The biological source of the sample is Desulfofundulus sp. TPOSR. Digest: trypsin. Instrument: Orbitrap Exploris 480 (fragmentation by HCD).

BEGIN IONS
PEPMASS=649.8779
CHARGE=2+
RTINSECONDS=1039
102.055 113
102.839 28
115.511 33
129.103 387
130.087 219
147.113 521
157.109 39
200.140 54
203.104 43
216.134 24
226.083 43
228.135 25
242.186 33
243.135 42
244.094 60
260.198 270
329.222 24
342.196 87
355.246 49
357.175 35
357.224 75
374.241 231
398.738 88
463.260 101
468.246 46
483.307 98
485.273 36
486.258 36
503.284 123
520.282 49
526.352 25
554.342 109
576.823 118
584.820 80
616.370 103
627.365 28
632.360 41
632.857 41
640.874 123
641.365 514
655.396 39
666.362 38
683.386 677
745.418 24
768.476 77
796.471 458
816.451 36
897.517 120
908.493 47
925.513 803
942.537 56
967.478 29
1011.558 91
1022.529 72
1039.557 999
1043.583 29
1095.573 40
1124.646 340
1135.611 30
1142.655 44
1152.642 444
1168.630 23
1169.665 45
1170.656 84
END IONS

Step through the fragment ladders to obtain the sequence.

Precursor: m/z 649.8779; charge: 2+; neutral mass: 1297.741 Da.

y fragments, read from the C-terminus, starting with one water and one proton (19.018):
y1 147.113: +128.095 = K
y2 260.198: +113.085 = L/I
y3 374.241: +114.043 = N
y4 503.284: +129.043 = E
y5 616.370: +113.086 = L/I
y6 745.418: +129.048 = E
y7 816.451: +71.033 = A
y9 1043.583: +227.132 = perhaps A + R, or L/I + N, or Q + V (order unknown)
y10 1142.655: +99.072 = V
The gap from the last y ion to the whole peptide (MH+) is 156.09, which corresponds to R

b series, reading in from the N-terminus, initial value a proton (1.007):
b 355.246: +354.239 = a gap that this step does not resolve
b 483.307: +128.061 = Q
b 554.342: +71.035 = A
b 683.386: +129.044 = E
b 796.471: +113.085 = L/I
b 925.513: +129.042 = E
b 1039.557: +114.044 = N
b 1152.642: +113.085 = L/I
MH+ minus water minus the last b ion: 128.10 = K

b 355.246 plus y 1043.583 differs from the neutral mass plus two protons by 99.07 = V

The spectrum matches RVVQAEIENLK, whose calculated mass is 1297.735 Da. Caveat: nothing in these steps tells L from I.

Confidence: 0.99
Fragment ions: 102.06 (Imm-E), 129.10 (y1-H2O+), 130.09 (y1-NH3+), 147.11 (y1+), 200.14 (internal-VQ-CO), 226.08 (internal-EN-H2O), 228.14 (internal-VQ), 242.19 (y2-H2O+), 243.14 (internal-EI), 244.09 (internal-EN), 260.20 (y2+), 342.20 (b6++), 355.25 (b3+), 374.24 (y3+), 398.74 (b7++), 463.26 (b8++), 483.31 (b4+), 485.27 (y4-H2O+), 486.26 (y4-NH3+), 503.28 (y4+), 520.28 (b9++), 554.34 (b5+), 576.82 (b10++), 616.37 (y5+), 640.87 (p-H2O++), 641.37 (p-NH3++), 655.40 (a6+), 666.36 (b6-NH3+), 683.39 (b6+), 745.42 (y6+), 768.48 (a7+), 796.47 (b7+), 816.45 (y7+), 897.52 (a8+), 908.49 (b8-NH3+), 925.51 (b8+), 1011.56 (a9+), 1022.53 (b9-NH3+), 1039.56 (b9+), 1043.58 (y9+), 1124.65 (a10+), 1135.61 (b10-NH3+), 1142.66 (y10+), 1152.64 (b10+)